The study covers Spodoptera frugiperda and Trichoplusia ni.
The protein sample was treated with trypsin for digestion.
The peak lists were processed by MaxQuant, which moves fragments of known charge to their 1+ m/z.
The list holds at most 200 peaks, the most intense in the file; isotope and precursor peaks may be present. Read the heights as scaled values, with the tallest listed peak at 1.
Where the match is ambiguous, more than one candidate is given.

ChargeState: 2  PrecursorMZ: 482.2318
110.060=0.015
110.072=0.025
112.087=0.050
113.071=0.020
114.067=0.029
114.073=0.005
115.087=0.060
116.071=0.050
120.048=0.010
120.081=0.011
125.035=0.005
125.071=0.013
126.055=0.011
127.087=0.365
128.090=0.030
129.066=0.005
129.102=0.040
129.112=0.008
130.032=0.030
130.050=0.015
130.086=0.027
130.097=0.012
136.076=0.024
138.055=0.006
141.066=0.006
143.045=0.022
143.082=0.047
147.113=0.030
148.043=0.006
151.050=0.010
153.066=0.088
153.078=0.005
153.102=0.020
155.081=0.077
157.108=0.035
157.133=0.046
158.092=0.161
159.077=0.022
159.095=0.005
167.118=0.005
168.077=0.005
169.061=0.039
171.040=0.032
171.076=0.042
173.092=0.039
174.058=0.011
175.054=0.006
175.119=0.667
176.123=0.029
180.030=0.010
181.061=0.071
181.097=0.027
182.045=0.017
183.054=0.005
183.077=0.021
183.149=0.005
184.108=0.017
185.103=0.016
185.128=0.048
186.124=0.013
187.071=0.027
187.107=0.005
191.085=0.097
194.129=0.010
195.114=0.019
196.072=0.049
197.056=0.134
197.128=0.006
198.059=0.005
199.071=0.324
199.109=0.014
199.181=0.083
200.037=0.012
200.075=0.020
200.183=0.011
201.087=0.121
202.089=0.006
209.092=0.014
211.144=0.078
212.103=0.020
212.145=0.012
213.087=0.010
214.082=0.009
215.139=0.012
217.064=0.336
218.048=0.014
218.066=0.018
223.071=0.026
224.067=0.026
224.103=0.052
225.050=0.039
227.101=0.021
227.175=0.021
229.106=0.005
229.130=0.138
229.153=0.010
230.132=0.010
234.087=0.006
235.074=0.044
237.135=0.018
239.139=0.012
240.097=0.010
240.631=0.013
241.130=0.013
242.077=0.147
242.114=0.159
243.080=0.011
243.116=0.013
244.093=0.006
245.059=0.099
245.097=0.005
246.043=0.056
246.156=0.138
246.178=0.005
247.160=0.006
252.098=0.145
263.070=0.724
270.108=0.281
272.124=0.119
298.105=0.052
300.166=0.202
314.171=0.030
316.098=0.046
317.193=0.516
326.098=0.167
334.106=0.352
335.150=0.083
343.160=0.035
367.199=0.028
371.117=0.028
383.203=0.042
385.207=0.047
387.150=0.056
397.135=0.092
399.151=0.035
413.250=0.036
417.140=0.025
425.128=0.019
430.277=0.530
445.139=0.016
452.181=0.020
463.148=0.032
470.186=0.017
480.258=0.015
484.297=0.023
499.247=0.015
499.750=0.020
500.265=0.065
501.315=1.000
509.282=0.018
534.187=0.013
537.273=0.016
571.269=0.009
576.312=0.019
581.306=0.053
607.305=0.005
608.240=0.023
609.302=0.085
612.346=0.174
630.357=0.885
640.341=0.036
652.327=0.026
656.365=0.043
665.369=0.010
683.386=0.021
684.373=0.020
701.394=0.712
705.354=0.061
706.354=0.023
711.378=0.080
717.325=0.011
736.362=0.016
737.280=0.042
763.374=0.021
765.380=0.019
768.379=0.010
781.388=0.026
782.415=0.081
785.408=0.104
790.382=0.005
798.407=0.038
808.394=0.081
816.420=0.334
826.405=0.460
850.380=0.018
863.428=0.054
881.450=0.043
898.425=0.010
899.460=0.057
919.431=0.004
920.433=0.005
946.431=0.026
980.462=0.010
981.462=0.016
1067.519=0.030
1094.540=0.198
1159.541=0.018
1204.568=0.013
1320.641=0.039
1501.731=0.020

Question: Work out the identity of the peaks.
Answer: 175.119 y1 +R | 246.156 y2 +A | 317.193 y3 +A | 430.277 y4 +I | 501.315 y5 +A | 630.357 y6 +E | 701.394 y7 +A | 816.420 y8 +D | 263.070 b2 +M[Oxidation]D | 334.106 b3 +A | 463.148 b4 +E | 534.187 b5 +A | 157.108 y1-H2O | 158.092 y1-NH3 | 229.130 y2-NH3 | 300.166 y3-NH3 | 413.250 y4-NH3 | 612.346 y6-H2O | 683.386 y7-H2O | 684.373 y7-NH3 | 798.407 y8-H2O | 199.071 b2-CH4SO | 245.059 b2-H2O | 270.108 b3-CH4SO | 316.098 b3-H2O | 399.151 b4-CH4SO | 445.139 b4-H2O | 470.186 b5-CH4SO | 120.048 a1 | 235.074 a2 | 115.087 internal AA-CO | 143.082 internal AA | 157.133 internal AI-CO | 159.077 internal DA-CO | 173.092 internal AE-CO | 183.077 internal AE-H2O | 185.128 internal AI | 187.071 internal DA | 201.087 internal AE | 272.124 internal AEA | 314.171 internal EAI | 385.207 internal AEAI | 387.150 internal DAEA | 112.087 Imm-R-NH3 | 129.112 Imm-R | 159.095 y1-NH3+i | 176.123 y1+i | 202.089 internal AE+i | 230.132 y2-NH3+i | 247.160 y2+i

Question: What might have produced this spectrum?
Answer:
1. M[Oxidation]DAEAIAAR | 0.99